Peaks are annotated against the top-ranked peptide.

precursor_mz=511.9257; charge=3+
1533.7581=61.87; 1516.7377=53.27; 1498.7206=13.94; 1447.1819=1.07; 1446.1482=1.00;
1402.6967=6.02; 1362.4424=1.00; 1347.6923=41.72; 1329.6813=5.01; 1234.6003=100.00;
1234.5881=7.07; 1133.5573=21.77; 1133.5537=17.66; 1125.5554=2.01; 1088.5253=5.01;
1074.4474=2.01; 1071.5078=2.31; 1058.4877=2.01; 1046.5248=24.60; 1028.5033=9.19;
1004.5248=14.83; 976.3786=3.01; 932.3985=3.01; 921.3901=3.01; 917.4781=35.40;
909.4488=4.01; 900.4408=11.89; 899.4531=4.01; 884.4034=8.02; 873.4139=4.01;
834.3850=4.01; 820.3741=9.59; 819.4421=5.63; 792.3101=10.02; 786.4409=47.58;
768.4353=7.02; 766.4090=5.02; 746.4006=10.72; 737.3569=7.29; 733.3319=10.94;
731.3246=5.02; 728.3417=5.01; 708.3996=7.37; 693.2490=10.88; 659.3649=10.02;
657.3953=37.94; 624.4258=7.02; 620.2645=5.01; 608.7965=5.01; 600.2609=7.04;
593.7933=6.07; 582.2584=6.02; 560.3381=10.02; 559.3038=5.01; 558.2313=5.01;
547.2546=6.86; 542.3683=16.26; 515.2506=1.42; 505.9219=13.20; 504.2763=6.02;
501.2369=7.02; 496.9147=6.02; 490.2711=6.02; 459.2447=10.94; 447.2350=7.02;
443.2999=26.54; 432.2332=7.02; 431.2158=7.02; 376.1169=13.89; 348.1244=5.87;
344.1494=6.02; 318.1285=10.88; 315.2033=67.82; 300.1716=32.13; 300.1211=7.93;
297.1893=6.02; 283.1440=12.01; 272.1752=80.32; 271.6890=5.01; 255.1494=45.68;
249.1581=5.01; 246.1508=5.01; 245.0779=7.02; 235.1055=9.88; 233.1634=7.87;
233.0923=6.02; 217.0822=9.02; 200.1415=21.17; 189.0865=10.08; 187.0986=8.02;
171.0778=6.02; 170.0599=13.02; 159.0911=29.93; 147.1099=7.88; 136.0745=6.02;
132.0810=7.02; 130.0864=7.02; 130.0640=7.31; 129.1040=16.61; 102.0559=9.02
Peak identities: y3+ = 315.2033, y4+ = 443.2999, y5+ = 542.3683, y5++ = 271.6890, y6+ = 657.3953, y7+ = 786.4409, y8+ = 917.4781, y8++ = 459.2447, y9+ = 1046.5248, y10+ = 1133.5537, y11+ = 1234.6003, y12+ = 1347.6923, b2+ = 300.1716, y1-H2O+ = 129.1040, y1-NH3+ = 130.0864, y2-H2O+ = 200.1415, y7-H2O+ = 768.4353, y9-H2O+ = 1028.5033, y9-NH3++ = 515.2506, y11-H2O++ = 608.7965, y12-H2O+ = 1329.6813, a2+ = 272.1752, parent-H2O+++ = 505.9219, parent+ = 1533.7581, int TS-H2O = 171.0778, int TS = 189.0865, int SE = 217.0822, int ED = 245.0779, int TSE-H2O = 300.1211, int TSE = 318.1285, int EDV = 344.1494, int SEM = 348.1244, int MED = 376.1169, int LTSE = 431.2158, imm(E) = 102.0559, imm(W) = 159.0911
Potential peptides:
1. WLTSEMEDVKPAK, probability 0.99
Chemical formula: C68H108N16O22S
Theoretical neutral mass: 1532.7545 Da
Error: +0.5 ppm
Share of listed intensity explained: 61%
Observed mass: 1532.755 Da
Order taken from the database: P11-K13

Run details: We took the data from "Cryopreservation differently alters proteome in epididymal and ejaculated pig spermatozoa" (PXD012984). Sample: Sus scrofa domesticus. Sample details: material: spermatozoa. The digesting enzyme was trypsin. Run on TripleTOF 5600.